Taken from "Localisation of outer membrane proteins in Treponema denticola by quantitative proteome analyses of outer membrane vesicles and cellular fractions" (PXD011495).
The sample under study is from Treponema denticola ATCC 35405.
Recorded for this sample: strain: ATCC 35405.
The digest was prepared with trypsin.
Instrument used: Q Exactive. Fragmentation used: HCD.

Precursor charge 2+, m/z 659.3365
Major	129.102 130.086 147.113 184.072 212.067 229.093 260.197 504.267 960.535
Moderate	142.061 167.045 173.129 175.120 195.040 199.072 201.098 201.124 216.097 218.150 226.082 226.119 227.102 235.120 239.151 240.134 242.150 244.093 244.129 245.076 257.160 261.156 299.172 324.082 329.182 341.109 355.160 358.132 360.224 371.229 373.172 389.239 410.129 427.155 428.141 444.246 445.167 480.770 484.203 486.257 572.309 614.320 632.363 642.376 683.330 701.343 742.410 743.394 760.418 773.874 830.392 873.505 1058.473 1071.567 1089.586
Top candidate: NNESLQKDEIK (confidence 99%)
Calculated mass: 1316.6572 Da; Explained intensity: 69%; Bonds covered: 9 of 10; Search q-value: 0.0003; Protein: TIGR03545 family protein (TDE_1580, Q73MC9); Location: 5-15; Protein's organism: Treponema denticola; Neutral mass: 1316.658 Da
Peak identities: 129.102 = y1-H2O, 130.086 = y1-NH3, 147.113 = y1, 173.129 = int. SL-CO, 201.098 = a2, 201.124 = int. SL, 212.067 = b2-NH3, 216.097 = int. NE-CO, 226.082 = int. NE-H2O, 229.093 = b2, 242.150 = int. LQ, 244.093 = int. NE, 244.129 = int. KD, 245.076 = int. DE, 257.160 = int. QK, 260.197 = y2, 329.182 = int. SLQ, 341.109 = b3-NH3, 355.160 = int. KDE-H2O, 358.132 = b3, 371.229 = y3-H2O, 373.172 = int. KDE, 389.239 = y3, 427.155 = b4-H2O, 428.141 = b4-NH3, 445.167 = b4, 480.770 = y8^2, 486.257 = y4-H2O, 504.267 = y4, 632.363 = y5, 742.410 = y6-H2O, 743.394 = y6-NH3, 760.418 = y6, 873.505 = y7, 960.535 = y8, 1058.473 = b9, 1071.567 = y9-H2O, 1089.586 = y9